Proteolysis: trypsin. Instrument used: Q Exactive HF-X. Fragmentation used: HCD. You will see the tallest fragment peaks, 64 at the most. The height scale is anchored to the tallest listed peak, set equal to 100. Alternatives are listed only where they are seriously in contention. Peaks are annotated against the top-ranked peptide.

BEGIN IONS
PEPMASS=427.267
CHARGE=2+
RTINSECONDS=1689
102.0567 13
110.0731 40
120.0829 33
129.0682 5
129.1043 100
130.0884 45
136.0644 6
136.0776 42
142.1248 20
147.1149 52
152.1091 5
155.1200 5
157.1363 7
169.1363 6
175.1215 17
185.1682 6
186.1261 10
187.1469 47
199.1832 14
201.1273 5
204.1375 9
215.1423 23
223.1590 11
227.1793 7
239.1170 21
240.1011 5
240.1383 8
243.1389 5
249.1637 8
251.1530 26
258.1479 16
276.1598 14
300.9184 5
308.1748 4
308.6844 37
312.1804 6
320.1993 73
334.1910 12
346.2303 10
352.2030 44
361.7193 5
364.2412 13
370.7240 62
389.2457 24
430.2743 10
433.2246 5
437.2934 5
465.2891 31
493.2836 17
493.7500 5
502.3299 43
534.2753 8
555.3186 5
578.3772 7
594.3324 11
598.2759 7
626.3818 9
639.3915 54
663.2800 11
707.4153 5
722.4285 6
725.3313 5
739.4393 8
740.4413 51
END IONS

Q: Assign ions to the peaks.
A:
147.1149 → y1
276.1598 → y2
389.2457 → y3
502.3299 → y4
639.3915 → y5
320.1993 → y5^2
740.4413 → y6
370.7240 → y6^2
215.1423 → b2
352.2030 → b3
465.2891 → b4
578.3772 → b5
707.4153 → b6
129.1043 → y1-H2O
130.0884 → y1-NH3
258.1479 → y2-H2O
722.4285 → y6-H2O
361.7193 → y6-H2O^2
334.1910 → b3-H2O
187.1469 → a2
437.2934 → a4
199.1832 → int. LI-CO
223.1590 → int. HL-CO
227.1793 → int. LI
239.1170 → int. TH
243.1389 → int. IE
251.1530 → int. HL
364.2412 → int. HLI
493.2836 → int. HLIE
102.0567 → imm. E
110.0731 → imm. H

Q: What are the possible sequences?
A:
- ITHLIEK: 0.99

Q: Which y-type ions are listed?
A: y1, y2, y3, y4, y5 and y6.

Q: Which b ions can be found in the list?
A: b2, b3, b4, b5 and b6.